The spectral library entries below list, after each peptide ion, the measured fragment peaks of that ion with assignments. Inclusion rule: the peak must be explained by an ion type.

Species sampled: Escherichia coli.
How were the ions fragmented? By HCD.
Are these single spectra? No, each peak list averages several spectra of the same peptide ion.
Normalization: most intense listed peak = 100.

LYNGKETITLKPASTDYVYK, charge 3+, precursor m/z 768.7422
129.102 = 100 = y1-H2O
130.086 = 8 = y1-NH3
136.076 = 37 = Imm-Y
141.102 = 6 = internal-PA-CO
147.113 = 19 = y1
169.097 = 9 = internal-PA
242.186 = 8 = internal-LK
249.160 = 35 = a2
277.155 = 14 = b2
310.176 = 18 = y2
315.167 = 5 = internal-GKE
472.203 = 7 = internal-PASTD
522.257 = 17 = y9++
572.308 = 9 = y4
586.303 = 7 = y10++
635.268 = 6 = internal-PASTDY
676.691 = 7 = y18+++
705.357 = 8 = b6
731.044 = 10 = y19+++
875.416 = 7 = y7
919.484 = 6 = b8
946.454 = 6 = y8
1002.521 = 9 = b9-H2O
1014.537 = 20 = y18++
1020.531 = 14 = b9
1043.505 = 81 = y9
1133.618 = 11 = b10
1171.600 = 8 = y10
Chance of being right: 0.99

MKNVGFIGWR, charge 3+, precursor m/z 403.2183
84.081 = 17 = Imm-K-NH3
86.097 = 82 = Imm-L/I
87.056 = 2 = Imm-N
104.053 = 16 = Imm-M
112.087 = 2 = Imm-R-NH3
120.081 = 54 = Imm-F
143.118 = 3 = internal-IG-CO
158.092 = 6 = y1-NH3
159.092 = 8 = Imm-W
171.113 = 3 = internal-IG
175.119 = 30 = y1
186.124 = 4 = internal-NV-CO
214.118 = 7 = internal-NV
216.113 = 6 = internal-GW-CO
244.108 = 10 = internal-GW
260.142 = 3 = b2
266.155 = 3 = y4++
271.140 = 7 = internal-NVG
344.172 = 3 = y2-NH3
361.197 = 9 = y2
374.185 = 3 = b3
399.236 = 2 = internal-KNVG
401.192 = 5 = y3-NH3
409.220 = 2 = y7-NH3++
418.219 = 100 = y3
514.277 = 2 = y4-NH3
530.277 = 6 = b5
531.304 = 33 = y4
538.804 = 2 = y9++
649.349 = 3 = a6
660.317 = 3 = b6-NH3
677.344 = 11 = b6
678.367 = 9 = y5
735.393 = 5 = y6
948.503 = 2 = y8
Chance of being right: 0.99